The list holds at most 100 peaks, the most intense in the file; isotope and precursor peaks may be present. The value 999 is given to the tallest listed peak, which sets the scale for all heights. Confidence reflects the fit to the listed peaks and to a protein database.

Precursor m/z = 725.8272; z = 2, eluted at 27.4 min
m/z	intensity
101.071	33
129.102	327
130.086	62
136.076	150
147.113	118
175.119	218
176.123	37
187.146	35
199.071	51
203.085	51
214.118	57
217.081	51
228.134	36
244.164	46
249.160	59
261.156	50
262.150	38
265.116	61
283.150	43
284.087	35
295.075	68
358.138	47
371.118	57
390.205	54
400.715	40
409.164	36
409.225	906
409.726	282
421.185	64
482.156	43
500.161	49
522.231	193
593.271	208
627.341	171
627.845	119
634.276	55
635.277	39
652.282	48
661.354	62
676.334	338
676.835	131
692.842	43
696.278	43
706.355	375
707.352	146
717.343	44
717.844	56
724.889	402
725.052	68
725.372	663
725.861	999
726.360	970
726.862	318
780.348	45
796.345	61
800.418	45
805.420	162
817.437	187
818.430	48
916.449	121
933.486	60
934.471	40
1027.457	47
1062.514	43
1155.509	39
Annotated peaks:
- y6, 706.355
- y1-H2O, 129.102
- y5, 593.271
- y4, 522.231
- y7, 805.420
- y6 13C, 707.352
- y8-NH3, 916.449
- y1, 147.113
- y3, 421.185
- y1-NH3, 130.086
- y8, 933.486
- b4-H2O, 371.118
- y2, 261.156
- b5-H2O, 500.161
- y9, 1062.514
- b3-H2O, 284.087
- imm Q, 101.071
What it could be:
#1 EGDSEQVLATC(cam)NK - 99%
Modified residues: carbamidomethylation on C11 | Calculated mass: 1449.6406 Da | Error: -0.5 ppm | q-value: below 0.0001 | Measured neutral mass: 1449.640 Da | Order not shown by the fragments: E1-S4

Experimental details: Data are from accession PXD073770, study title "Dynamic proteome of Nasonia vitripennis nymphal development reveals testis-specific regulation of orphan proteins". The sample is from Nasonia vitripennis. For digestion, trypsin was used. These spectra were measured on Q Exactive HF.